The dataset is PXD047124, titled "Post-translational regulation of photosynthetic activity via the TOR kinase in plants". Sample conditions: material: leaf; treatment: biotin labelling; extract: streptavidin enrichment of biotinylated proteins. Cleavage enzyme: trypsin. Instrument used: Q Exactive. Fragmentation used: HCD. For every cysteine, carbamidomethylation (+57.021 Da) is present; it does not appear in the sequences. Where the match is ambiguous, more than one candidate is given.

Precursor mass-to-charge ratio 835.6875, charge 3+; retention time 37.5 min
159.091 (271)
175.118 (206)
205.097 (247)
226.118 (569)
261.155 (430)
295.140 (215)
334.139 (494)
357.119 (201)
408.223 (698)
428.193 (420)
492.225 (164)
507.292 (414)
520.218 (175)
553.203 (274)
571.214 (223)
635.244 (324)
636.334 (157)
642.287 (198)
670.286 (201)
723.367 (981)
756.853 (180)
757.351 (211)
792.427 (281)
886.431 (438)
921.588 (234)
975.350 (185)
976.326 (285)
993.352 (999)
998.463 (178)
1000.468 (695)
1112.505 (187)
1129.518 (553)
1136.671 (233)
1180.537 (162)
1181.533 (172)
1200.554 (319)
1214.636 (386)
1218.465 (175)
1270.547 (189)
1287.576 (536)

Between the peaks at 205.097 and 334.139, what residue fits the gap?
The observed gap, 129.042, agrees with the residue mass of glutamate (E), 129.043.

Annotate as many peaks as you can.
159.09 is immonium W | 205.10 is b2 | 226.12 is PQ internal | 261.16 is y2 | 334.14 is b3 | 408.22 is y3 | 492.23 is y8-NH3 2+ | 507.29 is y4 | 520.22 is b4 | 635.24 is b5 | 636.33 is y5 | 723.37 is y6 | 756.85 is y13 2+ | 757.35 is y13 2+ isotope | 886.43 is y7 | 975.35 is b8-H2O | 976.33 is b8-NH3 | 993.35 is b8 | 1000.47 is y8 | 1129.52 is y9 | 1200.55 is y10 | 1218.47 is b10 | 1270.55 is y11-NH3 | 1287.58 is y11

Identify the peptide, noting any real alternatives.
FGEWDENDPQSAENYSEVFNK - confident, 99%

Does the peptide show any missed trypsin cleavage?
Count: 0.

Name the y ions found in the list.
y2, y3, y4, y5, y6, y7, y8, y9, y10, y11 and y13.

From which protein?
RPM1-interacting protein 4-like isoform X1 (LOC104217282, A0A1U7VCK9, Nicotiana sylvestris), residues 166 to 186.